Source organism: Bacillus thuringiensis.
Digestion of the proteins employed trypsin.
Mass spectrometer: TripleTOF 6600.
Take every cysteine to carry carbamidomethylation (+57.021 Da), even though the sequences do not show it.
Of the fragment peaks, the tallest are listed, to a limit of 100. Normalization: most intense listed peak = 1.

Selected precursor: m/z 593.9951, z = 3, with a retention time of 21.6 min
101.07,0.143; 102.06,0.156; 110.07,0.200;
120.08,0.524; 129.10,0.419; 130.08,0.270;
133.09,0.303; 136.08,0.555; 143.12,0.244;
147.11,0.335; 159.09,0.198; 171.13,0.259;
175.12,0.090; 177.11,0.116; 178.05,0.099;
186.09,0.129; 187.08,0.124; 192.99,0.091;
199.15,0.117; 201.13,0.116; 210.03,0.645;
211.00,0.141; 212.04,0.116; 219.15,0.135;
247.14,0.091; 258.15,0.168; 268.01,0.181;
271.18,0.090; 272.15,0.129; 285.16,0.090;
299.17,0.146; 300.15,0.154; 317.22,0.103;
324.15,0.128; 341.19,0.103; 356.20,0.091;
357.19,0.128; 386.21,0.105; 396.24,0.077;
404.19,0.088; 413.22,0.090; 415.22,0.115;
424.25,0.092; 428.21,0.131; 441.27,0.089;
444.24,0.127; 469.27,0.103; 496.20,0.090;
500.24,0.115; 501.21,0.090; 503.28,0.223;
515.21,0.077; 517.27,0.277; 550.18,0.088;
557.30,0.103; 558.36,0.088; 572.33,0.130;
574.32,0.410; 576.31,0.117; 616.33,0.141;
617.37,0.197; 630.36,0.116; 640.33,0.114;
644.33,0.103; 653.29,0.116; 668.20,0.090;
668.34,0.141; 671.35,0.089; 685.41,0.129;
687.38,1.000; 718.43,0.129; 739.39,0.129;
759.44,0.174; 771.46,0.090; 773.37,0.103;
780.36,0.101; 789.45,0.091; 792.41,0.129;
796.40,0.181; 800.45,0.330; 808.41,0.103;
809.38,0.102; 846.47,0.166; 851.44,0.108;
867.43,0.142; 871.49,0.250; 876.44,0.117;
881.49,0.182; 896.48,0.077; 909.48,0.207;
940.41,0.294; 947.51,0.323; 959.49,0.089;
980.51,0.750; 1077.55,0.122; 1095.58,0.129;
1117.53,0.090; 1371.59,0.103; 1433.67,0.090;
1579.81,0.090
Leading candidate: GAIPRDEGIAIGIIDNR - very strong
Chemical formula: C76H130N24O25
Calculated mass: 1778.9639 Da
Precursor mass error: -0.2 ppm
Bonds covered: 9 of 16
Precursor neutral mass: 1778.963 Da
Peaks accounted for:
687.38 y6
980.51 b10
800.45 y7
517.27 y4
871.49 y8
909.48 b9
881.49 a9
796.40 b8
102.06 E immonium
101.07 a2
668.34 int(PRDEGI)
739.39 b7
630.36 y5
500.24 y4-NH3
175.12 y1
404.19 y3